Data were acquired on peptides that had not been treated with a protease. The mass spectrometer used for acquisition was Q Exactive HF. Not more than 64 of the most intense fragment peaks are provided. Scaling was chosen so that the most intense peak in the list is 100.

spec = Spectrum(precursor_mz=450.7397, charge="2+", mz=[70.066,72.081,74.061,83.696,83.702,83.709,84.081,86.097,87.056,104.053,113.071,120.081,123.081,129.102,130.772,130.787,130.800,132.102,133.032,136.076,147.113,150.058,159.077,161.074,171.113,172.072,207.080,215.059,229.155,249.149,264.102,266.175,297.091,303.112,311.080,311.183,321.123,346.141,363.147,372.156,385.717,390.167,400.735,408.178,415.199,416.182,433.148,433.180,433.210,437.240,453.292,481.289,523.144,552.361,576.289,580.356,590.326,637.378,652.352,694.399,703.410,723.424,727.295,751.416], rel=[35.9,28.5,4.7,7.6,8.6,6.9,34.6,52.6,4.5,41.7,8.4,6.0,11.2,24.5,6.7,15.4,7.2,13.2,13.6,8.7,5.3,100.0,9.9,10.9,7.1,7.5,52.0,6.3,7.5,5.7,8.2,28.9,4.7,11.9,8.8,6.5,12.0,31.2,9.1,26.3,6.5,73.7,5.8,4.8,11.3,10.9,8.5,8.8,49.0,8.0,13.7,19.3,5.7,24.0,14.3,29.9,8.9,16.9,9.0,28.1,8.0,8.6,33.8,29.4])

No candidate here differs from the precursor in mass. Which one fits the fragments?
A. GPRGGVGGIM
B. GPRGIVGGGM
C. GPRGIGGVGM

Answer: B, GPRGIVGGGM.

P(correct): 99%
Marked peaks:
y1	150.058
y2	207.080
y3	264.102
y4	321.123
b3	311.183
b5	481.289
b6	580.356
b7	637.378
b8	694.399
b9	751.416
y4-H2O	303.112
a5	453.292
a6	552.361
a9	723.424
internal GI	171.113
internal GGG	172.072
imm. P	70.066
imm. V	72.081
imm. L/I	86.097
imm. M	104.053